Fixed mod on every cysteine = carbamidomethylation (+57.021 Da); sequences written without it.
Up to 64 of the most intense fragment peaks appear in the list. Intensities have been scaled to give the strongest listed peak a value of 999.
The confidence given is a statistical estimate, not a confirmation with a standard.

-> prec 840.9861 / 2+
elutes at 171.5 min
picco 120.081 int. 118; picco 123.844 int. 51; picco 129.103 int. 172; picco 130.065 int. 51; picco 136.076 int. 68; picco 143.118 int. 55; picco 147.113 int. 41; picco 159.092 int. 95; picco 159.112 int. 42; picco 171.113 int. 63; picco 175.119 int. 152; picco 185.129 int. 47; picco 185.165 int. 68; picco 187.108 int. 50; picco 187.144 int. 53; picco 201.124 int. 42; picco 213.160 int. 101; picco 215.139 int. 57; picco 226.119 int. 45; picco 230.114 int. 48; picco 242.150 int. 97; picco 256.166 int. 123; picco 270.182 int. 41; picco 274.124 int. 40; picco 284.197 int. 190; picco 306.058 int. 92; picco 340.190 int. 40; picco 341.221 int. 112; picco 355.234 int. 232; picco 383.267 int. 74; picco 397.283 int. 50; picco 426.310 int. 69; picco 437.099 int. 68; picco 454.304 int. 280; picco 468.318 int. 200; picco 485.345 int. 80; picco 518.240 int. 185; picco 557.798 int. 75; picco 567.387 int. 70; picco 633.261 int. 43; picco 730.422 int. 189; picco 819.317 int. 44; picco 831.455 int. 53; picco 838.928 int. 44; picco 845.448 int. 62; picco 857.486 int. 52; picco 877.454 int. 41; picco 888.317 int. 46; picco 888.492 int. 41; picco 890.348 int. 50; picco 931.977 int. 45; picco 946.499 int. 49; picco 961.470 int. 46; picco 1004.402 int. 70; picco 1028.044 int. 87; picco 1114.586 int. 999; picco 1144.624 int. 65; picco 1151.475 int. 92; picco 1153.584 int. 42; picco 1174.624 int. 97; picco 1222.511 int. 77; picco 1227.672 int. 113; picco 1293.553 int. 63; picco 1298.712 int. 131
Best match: IVAVALPATDGLQLGSR
How sure: 0.99
Precursor error: +0.4 ppm
Explained intensity: 53%
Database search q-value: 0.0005
Peak labels: 1114.586 y11; 454.304 b5; 355.234 int. LQL; 284.197 b3; 730.422 y7; 175.119 y1; 1298.712 y13; 1227.672 y12; 341.221 int. VAVA; 213.160 b2; 242.150 int. LQ; 557.798 y11^2; 383.267 b4; 567.387 b6; 426.310 a5; 185.165 a2; 171.113 int. VA; 845.448 y8; 143.118 int. VA-CO; 946.499 y9; 185.129 int. AL; 270.182 int. VAV

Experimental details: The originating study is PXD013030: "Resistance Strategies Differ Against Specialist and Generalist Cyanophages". Sample details: organism: Synechococcus; treatment: cyanophage infection. Enzyme used for proteolysis: trypsin. Fragment spectra were generated by HCD and measured on Q Exactive.